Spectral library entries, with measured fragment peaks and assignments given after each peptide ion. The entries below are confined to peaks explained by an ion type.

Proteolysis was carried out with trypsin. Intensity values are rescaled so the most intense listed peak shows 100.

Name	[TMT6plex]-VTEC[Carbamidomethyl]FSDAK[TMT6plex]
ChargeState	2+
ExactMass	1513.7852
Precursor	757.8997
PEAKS
230.170 ... 100 [cleaved tag]
301.244 ... 31 [a1]
329.237 ... 29 [b1]
376.271 ... 37 [y1]
430.289 ... 26 [b2]
447.312 ... 79 [y2]
531.334 ... 8 [a3]
559.325 ... 19 [b3]
562.337 ... 13 [y3]
649.366 ... 40 [y4]
691.363 ... 16 [a4]
719.359 ... 20 [b4]
748.885 ... 10 [p-H2O(2+)]
749.395 ... 33 [p-NH3(2+)]
796.440 ... 16 [y5]
838.428 ... 13 [a5]
866.429 ... 17 [b5]
953.457 ... 15 [b6]
956.475 ... 38 [y6]
1068.492 ... 37 [b7]
1085.509 ... 13 [y7]
1139.518 ... 9 [b8]
1186.562 ... 17 [y8]
END
Est. probability: 0.99

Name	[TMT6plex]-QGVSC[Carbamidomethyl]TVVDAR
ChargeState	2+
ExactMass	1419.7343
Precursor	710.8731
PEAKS
112.086 ... 10 [R-NH3 immonium]
133.042 ... 5 [C(cam) immonium]
158.091 ... 34 [y1-NH3]
159.075 ... 6 [int. DA-CO]
175.118 ... 88 [y1]
187.069 ... 10 [int. DA]
199.143 ... 4 [int. VV]
229.129 ... 6 [y2-NH3]
230.170 ... 24 [cleaved tag]
246.156 ... 100 [y2]
344.152 ... 7 [y3-NH3]
358.229 ... 14 [b1]
415.248 ... 9 [b2]
486.322 ... 7 [a3]
514.317 ... 29 [b3]
660.366 ... 6 [y6]
701.859 ... 11 [p-H2O(2+)]
702.362 ... 30 [p-NH3(2+)]
761.386 ... 9 [b5]
834.431 ... 6 [a6]
862.428 ... 14 [b6]
907.427 ... 11 [y8]
961.491 ... 15 [b7]
1060.557 ... 5 [b8]
1061.559 ... 6 [b8+i]
1063.518 ... 15 [y10]
1175.588 ... 43 [b9]
END
Est. probability: 0.99

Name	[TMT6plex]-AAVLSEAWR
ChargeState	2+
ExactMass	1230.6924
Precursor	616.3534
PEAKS
112.086 ... 3 [R-NH3 immonium]
143.117 ... 5 [int. AV-CO]
157.107 ... 5 [y1-H2O]
158.091 ... 25 [y1-NH3]
159.091 ... 100 [W immonium]
171.112 ... 5 [int. AV]
175.118 ... 84 [y1]
199.071 ... 3 [int. SE-H2O]
217.081 ... 6 [int. SE]
230.128 ... 6 [int. AW-CO]
230.170 ... 36 [cleaved tag]
258.122 ... 5 [int. AW]
273.213 ... 8 [a1]
301.207 ... 5 [b1]
344.169 ... 4 [y2-NH3]
344.248 ... 4 [a2]
361.198 ... 2 [y2]
372.245 ... 9 [b2]
415.207 ... 3 [y3-NH3]
432.236 ... 10 [y3]
443.318 ... 4 [a3]
471.312 ... 13 [b3]
584.395 ... 12 [b4]
607.347 ... 7 [p-H2O(2+)]
648.310 ... 4 [y5]
653.417 ... 3 [b5-H2O]
671.428 ... 10 [b5]
761.390 ... 7 [y6]
772.475 ... 4 [a6]
782.461 ... 4 [b6-H2O]
800.469 ... 24 [b6]
860.463 ... 9 [y7]
871.503 ... 23 [b7]
931.497 ... 14 [y8]
END
Est. probability: 0.99

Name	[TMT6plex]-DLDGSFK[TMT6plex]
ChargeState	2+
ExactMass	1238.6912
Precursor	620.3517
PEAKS
120.079 ... 3 [F immonium]
230.169 ... 100 [cleaved tag]
345.196 ... 18 [b1]
376.273 ... 6 [y1]
430.285 ... 4 [a2]
458.281 ... 9 [b2]
523.344 ... 5 [y2]
573.306 ... 44 [b3]
610.373 ... 7 [y3]
611.345 ... 9 [p-H2O(2+)]
630.328 ... 5 [b4]
649.385 ... 2 [y4-H2O]
667.395 ... 40 [y4]
689.367 ... 6 [a5]
717.365 ... 10 [b5]
782.423 ... 22 [y5]
836.433 ... 4 [a6]
864.429 ... 9 [b6]
895.505 ... 16 [y6]
END
Est. probability: 0.99

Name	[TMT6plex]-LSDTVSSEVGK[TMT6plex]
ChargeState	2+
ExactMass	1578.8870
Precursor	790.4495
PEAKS
230.170 ... 100 [cleaved tag]
343.252 ... 27 [b1]
376.279 ... 8 [y1]
430.284 ... 9 [b2]
433.295 ... 7 [y2]
532.362 ... 21 [y3]
545.310 ... 42 [b3]
646.358 ... 20 [b4]
661.401 ... 8 [y4]
745.429 ... 32 [b5]
748.436 ... 18 [y5]
781.443 ... 34 [p-H2O(2+)]
835.471 ... 20 [y6]
934.534 ... 14 [y7]
1035.584 ... 29 [y8]
1048.533 ... 12 [b8]
1147.610 ... 20 [b9]
1237.647 ... 9 [y10]
END
Est. probability: 0.99